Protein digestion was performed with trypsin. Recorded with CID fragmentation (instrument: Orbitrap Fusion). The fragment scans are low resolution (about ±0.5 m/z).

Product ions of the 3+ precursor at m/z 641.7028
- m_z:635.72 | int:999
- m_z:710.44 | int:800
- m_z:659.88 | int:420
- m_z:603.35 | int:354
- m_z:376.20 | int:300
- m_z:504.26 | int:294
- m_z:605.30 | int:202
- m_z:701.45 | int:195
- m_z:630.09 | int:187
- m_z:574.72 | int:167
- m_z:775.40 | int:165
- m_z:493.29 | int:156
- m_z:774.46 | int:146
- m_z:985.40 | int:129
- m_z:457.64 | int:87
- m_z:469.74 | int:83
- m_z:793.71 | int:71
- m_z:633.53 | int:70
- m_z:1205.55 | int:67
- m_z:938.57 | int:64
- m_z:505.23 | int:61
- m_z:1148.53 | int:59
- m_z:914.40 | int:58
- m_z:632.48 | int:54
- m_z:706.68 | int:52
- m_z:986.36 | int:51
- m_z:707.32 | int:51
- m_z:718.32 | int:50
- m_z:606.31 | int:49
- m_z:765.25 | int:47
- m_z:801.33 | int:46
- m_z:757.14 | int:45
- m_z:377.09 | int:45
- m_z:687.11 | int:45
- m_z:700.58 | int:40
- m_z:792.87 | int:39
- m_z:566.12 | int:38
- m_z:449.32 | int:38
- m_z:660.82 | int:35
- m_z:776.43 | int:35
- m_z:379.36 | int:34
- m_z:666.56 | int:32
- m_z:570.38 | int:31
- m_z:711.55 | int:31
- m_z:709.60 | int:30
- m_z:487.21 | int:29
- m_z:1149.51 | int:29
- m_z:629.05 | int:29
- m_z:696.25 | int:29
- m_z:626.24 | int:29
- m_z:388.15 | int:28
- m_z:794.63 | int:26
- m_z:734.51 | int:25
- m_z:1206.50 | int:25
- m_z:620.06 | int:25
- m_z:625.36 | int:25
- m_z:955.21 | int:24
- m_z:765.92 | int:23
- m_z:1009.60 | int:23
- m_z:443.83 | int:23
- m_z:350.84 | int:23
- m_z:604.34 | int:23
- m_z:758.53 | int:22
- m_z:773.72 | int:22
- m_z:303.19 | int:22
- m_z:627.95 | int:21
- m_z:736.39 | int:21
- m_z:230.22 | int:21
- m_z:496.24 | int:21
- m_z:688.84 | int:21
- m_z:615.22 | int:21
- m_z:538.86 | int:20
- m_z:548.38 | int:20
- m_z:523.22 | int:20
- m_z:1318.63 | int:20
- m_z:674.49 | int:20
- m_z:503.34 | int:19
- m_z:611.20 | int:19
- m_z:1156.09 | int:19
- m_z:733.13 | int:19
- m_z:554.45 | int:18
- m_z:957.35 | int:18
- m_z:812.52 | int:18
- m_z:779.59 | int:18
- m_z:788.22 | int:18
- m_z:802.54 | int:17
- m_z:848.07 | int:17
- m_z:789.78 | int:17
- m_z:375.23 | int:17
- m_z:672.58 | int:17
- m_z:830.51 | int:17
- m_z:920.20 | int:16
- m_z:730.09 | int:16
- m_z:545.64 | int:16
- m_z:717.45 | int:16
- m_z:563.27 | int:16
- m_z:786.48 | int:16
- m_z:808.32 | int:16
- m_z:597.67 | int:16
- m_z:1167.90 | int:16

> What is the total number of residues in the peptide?
It has 13 residues.

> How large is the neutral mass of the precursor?
Computed: 1922.087 Da. Method: (m/z − 1.00728) × 3.

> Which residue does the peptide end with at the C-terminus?
That is lysine (K).

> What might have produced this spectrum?
1. [+229.1629]-SLQENIAYGLTQK[+229.1629] (99%)

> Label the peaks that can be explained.
376.20 y1, 504.26 y2, 605.30 y3, 718.32 y4, 775.40 y5, 388.15 y5^2+, 938.57 y6, 469.74 y6^2+, 1009.60 y7, 801.33 b5, 914.40 b6, 457.64 b6^2+, 985.40 b7, 493.29 b7^2+, 1148.53 b8, 574.72 b8^2+, 1205.55 b9, 603.35 b9^2+, 1318.63 b10, 659.88 b10^2+, 710.44 b11^2+, 774.46 b12^2+, 487.21 y2-NH3, 701.45 b11-H2O^2+ or y4-NH3, 635.72 prec-H2O^3+, 377.09 y1 M+1, 606.31 y3 M+1, 776.43 y5 M+1, 986.36 b7 M+1, 1149.51 b8 M+1, 1206.50 b9 M+1

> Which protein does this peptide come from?
Antigen peptide transporter 1 (TAP1, Q03518), residues 594 to 606.